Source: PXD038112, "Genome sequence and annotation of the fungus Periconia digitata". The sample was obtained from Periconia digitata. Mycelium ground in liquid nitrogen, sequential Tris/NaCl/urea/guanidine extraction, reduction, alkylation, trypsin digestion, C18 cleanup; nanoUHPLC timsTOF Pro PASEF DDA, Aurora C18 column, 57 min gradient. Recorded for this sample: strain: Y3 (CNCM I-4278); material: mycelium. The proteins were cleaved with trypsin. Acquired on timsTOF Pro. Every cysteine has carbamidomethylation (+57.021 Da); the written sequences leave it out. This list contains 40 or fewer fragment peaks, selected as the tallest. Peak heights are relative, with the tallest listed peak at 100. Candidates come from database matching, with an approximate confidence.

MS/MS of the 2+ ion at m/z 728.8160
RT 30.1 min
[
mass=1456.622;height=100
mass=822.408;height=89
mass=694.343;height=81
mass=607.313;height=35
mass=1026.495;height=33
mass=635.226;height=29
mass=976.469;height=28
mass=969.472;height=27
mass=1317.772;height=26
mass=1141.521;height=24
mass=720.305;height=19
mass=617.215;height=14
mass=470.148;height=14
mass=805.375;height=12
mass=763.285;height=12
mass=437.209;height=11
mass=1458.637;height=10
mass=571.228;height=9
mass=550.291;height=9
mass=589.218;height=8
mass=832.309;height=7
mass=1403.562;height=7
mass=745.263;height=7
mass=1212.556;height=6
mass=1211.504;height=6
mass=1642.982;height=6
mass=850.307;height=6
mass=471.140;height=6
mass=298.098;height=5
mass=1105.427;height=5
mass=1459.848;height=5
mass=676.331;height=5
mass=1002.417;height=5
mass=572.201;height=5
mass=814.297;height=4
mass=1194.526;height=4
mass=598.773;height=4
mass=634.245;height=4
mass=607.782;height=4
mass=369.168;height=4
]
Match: EDADGFQSGLFDR
Confidence: 0.99
Formula: C62H89N17O24
Explained intensity: 80%
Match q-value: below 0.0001
Protein's organism: Periconia digitata
Order taken from the database: E1-D2, F11-R13
Fragment matches:
b3-H2O: 298.098
y3: 437.209
b5-H2O: 470.148
y4: 550.291
y5: 607.313
b6-H2O: 617.215
b6: 635.226
y6-H2O: 676.331
y6: 694.343
precursor-NH3^2+: 720.305
b7-H2O: 745.263
b7: 763.285
y7-NH3: 805.375
y7: 822.408
b8-H2O: 832.309
b8: 850.307
y8: 969.472
b10-H2O: 1002.417
y9: 1026.495
y10: 1141.521
y11-H2O: 1194.526
y11: 1212.556
precursor: 1456.622